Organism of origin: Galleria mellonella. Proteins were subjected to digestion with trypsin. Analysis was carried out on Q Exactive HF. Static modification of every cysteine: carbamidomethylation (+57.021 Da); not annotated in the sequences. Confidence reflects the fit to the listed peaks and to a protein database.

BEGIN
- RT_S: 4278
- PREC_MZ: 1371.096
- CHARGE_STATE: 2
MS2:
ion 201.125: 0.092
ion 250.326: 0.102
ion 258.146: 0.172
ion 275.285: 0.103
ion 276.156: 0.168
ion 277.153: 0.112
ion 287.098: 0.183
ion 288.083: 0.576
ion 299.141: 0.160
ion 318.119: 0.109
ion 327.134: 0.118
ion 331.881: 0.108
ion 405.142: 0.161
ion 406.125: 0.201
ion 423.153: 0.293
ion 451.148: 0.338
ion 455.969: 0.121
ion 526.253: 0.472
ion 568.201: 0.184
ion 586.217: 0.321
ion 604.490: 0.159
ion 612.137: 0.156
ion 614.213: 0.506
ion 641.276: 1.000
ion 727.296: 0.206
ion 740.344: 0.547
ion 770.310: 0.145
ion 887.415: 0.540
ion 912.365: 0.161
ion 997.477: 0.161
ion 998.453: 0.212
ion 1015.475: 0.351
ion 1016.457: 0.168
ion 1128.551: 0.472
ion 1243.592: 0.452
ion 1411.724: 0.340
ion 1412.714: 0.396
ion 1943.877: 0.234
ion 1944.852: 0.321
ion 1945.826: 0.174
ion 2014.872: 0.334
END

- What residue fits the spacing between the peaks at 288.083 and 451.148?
  The two peaks differ by 163.065; this matches tyrosine (Y), residue mass 163.063.

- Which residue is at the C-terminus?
  Lysine (K)

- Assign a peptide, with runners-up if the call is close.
  #1 N[Deamidated]GDYYLANDDNIEDIQFVDSYEK (98%)

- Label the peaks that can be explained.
  y2 +EK (276.156) | y4 +SY (526.253) | y5 +D (641.276) | y6 +V (740.344) | y7 +F (887.415) | y8 +Q (1015.475) | y9 +I (1128.551) | y10 +D (1243.592) | y16 (1943.877) | y17 +A (2014.872) | b3 +N[Deamidated]GD (288.083) | b4 +Y (451.148) | b5 +Y (614.213) | b6 +L (727.296) | b8 +AN (912.365) | y2-H2O (258.146) | y8-H2O (997.477) | y8-NH3 (998.453) | a4 (423.153) | a5 (586.217) | internal YL (277.153) | internal YY-CO (299.141) | internal YY (327.134)